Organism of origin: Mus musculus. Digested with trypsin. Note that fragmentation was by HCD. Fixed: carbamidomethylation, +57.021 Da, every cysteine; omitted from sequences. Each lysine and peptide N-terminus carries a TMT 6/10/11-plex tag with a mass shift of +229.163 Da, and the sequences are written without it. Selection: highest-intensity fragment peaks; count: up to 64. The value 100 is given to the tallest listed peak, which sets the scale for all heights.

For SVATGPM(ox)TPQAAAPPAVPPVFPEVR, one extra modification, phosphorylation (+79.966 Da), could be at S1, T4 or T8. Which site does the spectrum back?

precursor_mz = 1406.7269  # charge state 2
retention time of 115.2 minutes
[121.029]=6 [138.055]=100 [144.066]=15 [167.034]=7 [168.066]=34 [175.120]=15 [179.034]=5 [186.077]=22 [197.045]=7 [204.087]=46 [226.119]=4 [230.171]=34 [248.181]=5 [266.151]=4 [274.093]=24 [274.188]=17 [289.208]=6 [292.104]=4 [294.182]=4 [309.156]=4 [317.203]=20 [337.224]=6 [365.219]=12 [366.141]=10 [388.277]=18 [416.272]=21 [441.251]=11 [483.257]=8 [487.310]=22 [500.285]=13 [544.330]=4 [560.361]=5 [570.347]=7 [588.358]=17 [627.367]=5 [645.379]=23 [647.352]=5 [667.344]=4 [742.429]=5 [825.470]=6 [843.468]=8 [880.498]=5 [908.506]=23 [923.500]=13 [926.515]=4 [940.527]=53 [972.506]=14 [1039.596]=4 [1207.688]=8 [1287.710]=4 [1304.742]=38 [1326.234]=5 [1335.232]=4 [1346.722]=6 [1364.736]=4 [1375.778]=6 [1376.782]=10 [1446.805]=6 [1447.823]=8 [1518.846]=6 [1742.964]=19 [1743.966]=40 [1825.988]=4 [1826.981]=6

It is T8, and not T4, that fits b4 at 588.358, b5 at 645.379 and b6 at 742.429. Compatible with b2 at 416.272, b3 at 487.310 and b5 at 645.379: T8. Not compatible: S1. The modified residue is T8: SVATGPM(ox)T(ph)PQAAAPPAVPPVFPEVR.

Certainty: confident, 99%
Ion assignments:
m/z 940.527: y8
m/z 1304.742: y12
m/z 230.171: tag ion
m/z 645.379: b5
m/z 487.310: b3
m/z 416.272: b2
m/z 317.203: b1
m/z 1742.964: y17
m/z 388.277: a2
m/z 588.358: b4
m/z 274.188: y2
m/z 175.120: y1
m/z 972.506: b8-H3PO4
m/z 500.285: y4
m/z 923.500: y8-NH3
m/z 365.219: internal PPAV
m/z 441.251: internal PPVF
m/z 1376.782: y13 isotope
m/z 843.468: y7
m/z 483.257: y4-NH3
m/z 1207.688: y11
m/z 570.347: b4-H2O
m/z 825.470: y7-H2O
m/z 1375.778: y13
m/z 289.208: a1
m/z 1446.805: y14
m/z 1826.981: y18-H3PO4 isotope
m/z 742.429: b6
m/z 560.361: a4
m/z 647.352: y5
m/z 627.367: b5-H2O
m/z 1039.596: y9
m/z 1287.710: y12-NH3
m/z 226.119: internal PQ
m/z 1825.988: y18-H3PO4
m/z 667.344: internal PPVFPE
m/z 266.151: internal APP
m/z 294.182: internal VPP